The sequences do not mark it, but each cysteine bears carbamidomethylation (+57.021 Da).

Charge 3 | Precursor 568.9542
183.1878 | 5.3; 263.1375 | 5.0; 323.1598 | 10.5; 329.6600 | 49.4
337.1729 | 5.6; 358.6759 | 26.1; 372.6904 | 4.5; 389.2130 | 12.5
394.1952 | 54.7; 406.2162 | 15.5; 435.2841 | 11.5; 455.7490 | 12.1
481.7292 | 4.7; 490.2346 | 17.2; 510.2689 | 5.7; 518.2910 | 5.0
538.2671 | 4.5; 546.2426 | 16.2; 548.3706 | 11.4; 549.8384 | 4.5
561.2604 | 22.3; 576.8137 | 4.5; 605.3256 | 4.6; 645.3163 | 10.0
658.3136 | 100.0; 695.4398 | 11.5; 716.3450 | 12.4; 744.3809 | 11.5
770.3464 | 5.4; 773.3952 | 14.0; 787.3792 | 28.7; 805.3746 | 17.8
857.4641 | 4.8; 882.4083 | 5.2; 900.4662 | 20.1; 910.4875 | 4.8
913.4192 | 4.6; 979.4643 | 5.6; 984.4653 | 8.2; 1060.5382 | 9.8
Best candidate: (+43.01)-HLDHVAALFPGDVDR (prob. 0.99)
Mods: carbamylation on the N-terminus
Elemental formula: C75H113N23O23
Precursor error: +1.6 ppm
Intensity explained: 65%
Protein: Glycogen phosphorylase, brain form (PYGB, P11216)
Taxon: Homo sapiens
Neutral mass: 1703.841 Da
Order taken from the database: H1-H4, G11-D12, V13-R15
Fragment annotation:
183.1878 | 5.3 "none"; 263.1375 | 5.0 "none"; 323.1598 | 10.5 "b5++"; 329.6600 | 49.4 "y6++"
337.1729 | 5.6 "none"; 358.6759 | 26.1 "b6++"; 372.6904 | 4.5 "none"; 389.2130 | 12.5 "y3"
394.1952 | 54.7 "b7++"; 406.2162 | 15.5 "none"; 435.2841 | 11.5 "none"; 455.7490 | 12.1 "none"
481.7292 | 4.7 "none"; 490.2346 | 17.2 "none"; 510.2689 | 5.7 "none"; 518.2910 | 5.0 "none"
538.2671 | 4.5 "none"; 546.2426 | 16.2 "b4"; 548.3706 | 11.4 "none"; 549.8384 | 4.5 "none"
561.2604 | 22.3 "y5"; 576.8137 | 4.5 "none"; 605.3256 | 4.6 "none"; 645.3163 | 10.0 "none"
658.3136 | 100.0 "y6"; 695.4398 | 11.5 "none"; 716.3450 | 12.4 "b6"; 744.3809 | 11.5 "none"
770.3464 | 5.4 "none"; 773.3952 | 14.0 "none"; 787.3792 | 28.7 "b7"; 805.3746 | 17.8 "y7"
857.4641 | 4.8 "none"; 882.4083 | 5.2 "none"; 900.4662 | 20.1 "b8"; 910.4875 | 4.8 "none"
913.4192 | 4.6 "none"; 979.4643 | 5.6 "none"; 984.4653 | 8.2 "none"; 1060.5382 | 9.8 "y10"

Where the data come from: Sampled organism(s): Homo sapiens. Experimental condition: strain: BT-474; material: cultured breast cancer cells; extract: full proteome, hydrophilic strong anion exchange fractionation; fraction: 16. Cleavage enzyme: trypsin. These are HCD spectra.